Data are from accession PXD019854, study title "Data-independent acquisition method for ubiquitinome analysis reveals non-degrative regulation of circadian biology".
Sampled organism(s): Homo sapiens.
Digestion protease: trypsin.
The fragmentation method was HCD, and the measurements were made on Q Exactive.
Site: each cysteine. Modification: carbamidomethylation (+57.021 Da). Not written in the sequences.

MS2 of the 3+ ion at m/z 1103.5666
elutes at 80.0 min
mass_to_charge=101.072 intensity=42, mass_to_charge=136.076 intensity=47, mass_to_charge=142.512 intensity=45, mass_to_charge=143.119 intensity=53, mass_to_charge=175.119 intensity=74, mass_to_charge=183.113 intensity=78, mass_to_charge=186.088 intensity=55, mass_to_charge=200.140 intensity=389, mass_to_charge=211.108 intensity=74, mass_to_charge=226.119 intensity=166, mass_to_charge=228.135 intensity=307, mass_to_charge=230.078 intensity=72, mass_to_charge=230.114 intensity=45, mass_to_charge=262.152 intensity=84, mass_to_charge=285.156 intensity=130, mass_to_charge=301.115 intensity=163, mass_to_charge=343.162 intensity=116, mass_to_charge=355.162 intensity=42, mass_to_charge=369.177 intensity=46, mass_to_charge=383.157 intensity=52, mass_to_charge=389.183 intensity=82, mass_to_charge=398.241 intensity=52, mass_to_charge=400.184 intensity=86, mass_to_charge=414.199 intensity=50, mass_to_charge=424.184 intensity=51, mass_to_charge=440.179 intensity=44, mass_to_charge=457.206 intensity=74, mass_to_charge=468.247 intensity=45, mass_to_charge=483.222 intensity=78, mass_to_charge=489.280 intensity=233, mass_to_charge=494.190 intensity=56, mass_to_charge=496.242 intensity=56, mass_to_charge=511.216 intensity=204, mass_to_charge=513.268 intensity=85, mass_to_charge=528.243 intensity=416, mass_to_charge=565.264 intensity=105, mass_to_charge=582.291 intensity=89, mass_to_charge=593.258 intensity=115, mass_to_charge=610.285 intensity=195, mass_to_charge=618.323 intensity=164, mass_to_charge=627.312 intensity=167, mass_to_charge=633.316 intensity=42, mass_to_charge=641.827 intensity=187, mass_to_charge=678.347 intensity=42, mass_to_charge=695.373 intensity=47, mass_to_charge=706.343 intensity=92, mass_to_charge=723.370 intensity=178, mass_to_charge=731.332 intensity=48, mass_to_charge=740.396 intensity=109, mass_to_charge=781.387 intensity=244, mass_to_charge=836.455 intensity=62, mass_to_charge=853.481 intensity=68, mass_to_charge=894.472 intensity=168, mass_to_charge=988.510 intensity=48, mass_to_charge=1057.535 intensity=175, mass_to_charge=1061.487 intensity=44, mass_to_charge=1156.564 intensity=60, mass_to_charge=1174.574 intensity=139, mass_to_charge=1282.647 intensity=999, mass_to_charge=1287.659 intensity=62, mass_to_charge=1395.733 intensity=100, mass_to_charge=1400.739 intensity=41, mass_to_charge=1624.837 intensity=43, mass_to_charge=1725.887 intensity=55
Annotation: y1 +R (175.119) | y2 +S (262.152) | y5 +GGI (489.280) | y6 +E (618.323) | y7 +Y (781.387) | y8 +L (894.472) | y9 +Y (1057.535) | y11 +PQ (1282.647) | y11^2 (641.827) | y12 +I (1395.733) | y14 +TQ (1624.837) | y15 +T (1725.887) | b2 +NL (228.135) | b3 +D (343.162) | b4 +N (457.206) | b5 +A (528.243) | b6 +V (627.312) | b7 +L (740.396) | b8 +I (853.481) | y11-NH3^2 (633.316) | b2-NH3 (211.108) | b4-NH3 (440.179) | b5-NH3 (511.216) | b6-NH3 (610.285) | b7-NH3 (723.370) | b8-NH3 (836.455) | a2 (200.140) | int NA (186.088) | int PQ (226.119) | int DN (230.078) | int TQ (230.114) | int NAV (285.156) | int DNA (301.115) | int PQY (389.183) | int NAVL (398.241) | int DNAV (400.184) | int LDNA (414.199) | imm. Q (101.072) | imm. Y (136.076)
Best candidate: NLDNAVLIGETGSGK[GG]TTQIPQYLYEGGISR
Match confidence: 0.99
Mods: a diglycine remnant of ubiquitin on K15
Formula: C143H230N40O50
Backbone bonds with an ion: 18 of 29
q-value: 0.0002
Protein: ATP-dependent RNA helicase DHX33 (DHX33, Q9H6R0)
Residues: 89-118
Precursor neutral mass: 3307.678 Da
Order not fixed by the main ion series: N1-L2, G9-K15, T17-Q18, P20-Q21, G26-I28